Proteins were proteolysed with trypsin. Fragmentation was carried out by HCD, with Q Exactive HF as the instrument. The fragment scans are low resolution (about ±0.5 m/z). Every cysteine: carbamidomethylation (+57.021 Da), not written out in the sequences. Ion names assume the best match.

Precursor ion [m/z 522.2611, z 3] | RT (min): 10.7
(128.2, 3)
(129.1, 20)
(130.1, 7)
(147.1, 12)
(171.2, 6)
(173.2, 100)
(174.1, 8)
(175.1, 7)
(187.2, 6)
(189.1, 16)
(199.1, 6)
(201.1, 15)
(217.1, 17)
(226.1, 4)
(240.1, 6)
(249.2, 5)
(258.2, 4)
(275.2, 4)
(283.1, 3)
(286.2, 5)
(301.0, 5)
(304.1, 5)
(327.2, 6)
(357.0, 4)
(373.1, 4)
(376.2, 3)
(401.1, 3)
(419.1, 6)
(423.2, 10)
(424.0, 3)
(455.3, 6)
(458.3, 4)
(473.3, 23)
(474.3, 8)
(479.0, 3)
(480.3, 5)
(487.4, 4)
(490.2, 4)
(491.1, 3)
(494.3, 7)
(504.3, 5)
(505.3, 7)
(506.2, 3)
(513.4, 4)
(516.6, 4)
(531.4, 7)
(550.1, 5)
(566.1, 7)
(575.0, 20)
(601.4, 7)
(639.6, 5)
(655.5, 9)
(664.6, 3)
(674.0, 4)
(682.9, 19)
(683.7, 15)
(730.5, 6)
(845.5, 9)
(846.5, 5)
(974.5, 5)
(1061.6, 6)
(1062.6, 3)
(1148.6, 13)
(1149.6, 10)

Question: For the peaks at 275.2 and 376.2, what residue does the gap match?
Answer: That is a gap of 101.0, so it matches threonine (T) (residue mass 101.0).

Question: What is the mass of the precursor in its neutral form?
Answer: Neutral mass: 1563.761 Da; formula: (m/z − 1.00728) × 3.

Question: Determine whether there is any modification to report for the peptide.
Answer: No, nothing to report.

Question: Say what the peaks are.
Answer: 129.1 is y1-H2O+, 147.1 is y1+, 173.2 is a2+, 189.1 is y3++, 201.1 is b2+, 258.2 is y2-NH3+, 275.2 is y2+, 376.2 is y3+, 423.2 is y7++, 455.3 is y4-H2O+, 473.3 is y4+, 474.3 is y4+ isotope, 504.3 is b5+, 531.4 is y9++, 575.0 is y10++, 601.4 is y5+, 682.9 is y12++, 730.5 is y6+, 845.5 is y7+, 846.5 is y7+ isotope, 974.5 is y8+, 1061.6 is y9+, 1062.6 is y9+ isotope, 1148.6 is y10+, 1149.6 is y10+ isotope

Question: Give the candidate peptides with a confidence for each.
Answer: SLSESSEDEKPTKK
ID confidence: 99%

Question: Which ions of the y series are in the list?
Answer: y1, y2, y3, y4, y5, y6, y7, y8, y9, y10 and y12.

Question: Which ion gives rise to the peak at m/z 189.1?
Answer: You are looking at y3++ at m/z 189.1, which corresponds to the last 3 residues (TKK), charge 2+.

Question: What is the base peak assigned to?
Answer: m/z 173.2 is a2+: the first 2 residues (SL), charge 1+, minus CO.

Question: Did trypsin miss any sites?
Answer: 1, after K13.